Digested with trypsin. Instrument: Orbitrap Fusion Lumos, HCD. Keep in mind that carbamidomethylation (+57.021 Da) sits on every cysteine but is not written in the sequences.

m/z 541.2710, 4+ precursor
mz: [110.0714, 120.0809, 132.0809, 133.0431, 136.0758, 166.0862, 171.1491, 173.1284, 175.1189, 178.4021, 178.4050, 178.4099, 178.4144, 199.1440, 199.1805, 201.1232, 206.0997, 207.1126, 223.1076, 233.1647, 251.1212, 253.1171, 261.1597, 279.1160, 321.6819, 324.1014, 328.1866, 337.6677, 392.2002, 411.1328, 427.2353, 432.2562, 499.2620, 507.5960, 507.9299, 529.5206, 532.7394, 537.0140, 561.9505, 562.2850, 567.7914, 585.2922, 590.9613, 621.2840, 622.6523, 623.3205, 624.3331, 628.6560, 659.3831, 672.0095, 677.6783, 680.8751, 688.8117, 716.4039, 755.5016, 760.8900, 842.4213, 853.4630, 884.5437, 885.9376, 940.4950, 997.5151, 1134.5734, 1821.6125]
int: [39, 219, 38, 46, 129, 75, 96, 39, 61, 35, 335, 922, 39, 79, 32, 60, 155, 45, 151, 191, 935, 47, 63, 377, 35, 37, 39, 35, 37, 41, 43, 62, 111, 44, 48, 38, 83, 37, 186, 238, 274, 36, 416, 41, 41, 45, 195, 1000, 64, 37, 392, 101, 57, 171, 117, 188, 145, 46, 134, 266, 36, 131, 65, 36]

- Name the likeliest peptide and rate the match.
  MFLSYCILHGSHGGGLASVR
ID confidence: 0.99

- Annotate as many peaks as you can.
  110.0714 -> imm H | 120.0809 -> imm F | 133.0431 -> imm C(cam) | 136.0758 -> imm Y | 173.1284 -> internal-LS-28 | 175.1189 -> y1 | 201.1232 -> internal-LS | 233.1647 -> internal-FL-28 | 251.1212 -> a2 | 261.1597 -> internal-FL | 279.1160 -> b2 | 321.6819 -> y7-17^2 | 324.1014 -> internal-YC | 392.2002 -> b3 | 411.1328 -> internal-SYC | 427.2353 -> y9^2 | 432.2562 -> y4 | 499.2620 -> y11^2 | 507.5960 -> y15^3 | 507.9299 -> y15^3+i | 537.0140 -> precursor-17^4 | 561.9505 -> y16^3 | 562.2850 -> y16^3+i | 567.7914 -> y12^2 | 590.9613 -> y17^3 | 624.3331 -> y13^2 | 628.6560 -> y18^3 | 659.3831 -> y7 | 677.6783 -> y19^3 | 680.8751 -> y14^2 | 716.4039 -> y8 | 760.8900 -> y15^2 | 842.4213 -> y16^2 | 853.4630 -> y9 | 885.9376 -> y17^2 | 940.4950 -> y10 | 997.5151 -> y11 | 1134.5734 -> y12

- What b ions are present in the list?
  b2 and b3.

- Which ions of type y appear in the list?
  y1, y4, y7, y8, y9, y10, y11, y12, y13, y14, y15, y16, y17, y18 and y19.